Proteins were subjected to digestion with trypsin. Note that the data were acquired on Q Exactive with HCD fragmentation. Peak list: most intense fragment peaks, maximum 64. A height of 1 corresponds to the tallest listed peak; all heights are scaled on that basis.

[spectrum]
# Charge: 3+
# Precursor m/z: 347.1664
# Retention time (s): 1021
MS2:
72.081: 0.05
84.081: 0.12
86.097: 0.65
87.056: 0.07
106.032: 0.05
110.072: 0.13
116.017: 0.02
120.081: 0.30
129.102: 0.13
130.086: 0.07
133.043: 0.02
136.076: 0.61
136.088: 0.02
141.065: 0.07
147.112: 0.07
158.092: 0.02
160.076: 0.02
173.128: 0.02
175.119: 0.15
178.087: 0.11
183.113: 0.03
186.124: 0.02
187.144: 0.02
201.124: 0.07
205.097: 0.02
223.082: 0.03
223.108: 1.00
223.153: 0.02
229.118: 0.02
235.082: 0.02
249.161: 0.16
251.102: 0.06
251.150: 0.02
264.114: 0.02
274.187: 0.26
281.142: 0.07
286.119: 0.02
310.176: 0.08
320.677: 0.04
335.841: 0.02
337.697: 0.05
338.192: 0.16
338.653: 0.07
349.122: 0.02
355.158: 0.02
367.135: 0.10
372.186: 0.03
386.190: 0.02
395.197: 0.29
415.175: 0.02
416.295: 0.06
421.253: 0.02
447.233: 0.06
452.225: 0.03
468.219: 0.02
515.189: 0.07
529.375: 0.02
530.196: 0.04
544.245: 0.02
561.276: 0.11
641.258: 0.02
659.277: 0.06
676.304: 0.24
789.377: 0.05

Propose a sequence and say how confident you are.
SYLDNHYK
Confidence in the match: 99%

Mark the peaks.
imm. K-NH3 = 84.081; imm. L/I = 86.097; imm. N = 87.056; imm. H = 110.072; y1-H2O = 129.102; y1-NH3 = 130.086; imm. Y = 136.076; y1 = 147.112; internal LD-CO = 201.124; a2 = 223.108; internal LD = 229.118; b2 = 251.102; y4(2+) = 281.142; y2 = 310.176; y5(2+) = 338.653; internal DNH = 367.135; y6-H2O(2+) = 386.190; y6(2+) = 395.197; y3 = 447.233; y7-NH3(2+) = 468.219; internal DNHY = 530.196; y4-NH3 = 544.245; y4 = 561.276; y5-NH3 = 659.277; y5 = 676.304

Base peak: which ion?
The ion a2 gives the peak at m/z 223.108; it corresponds to the first 2 residues (SY), charge 1+, minus CO.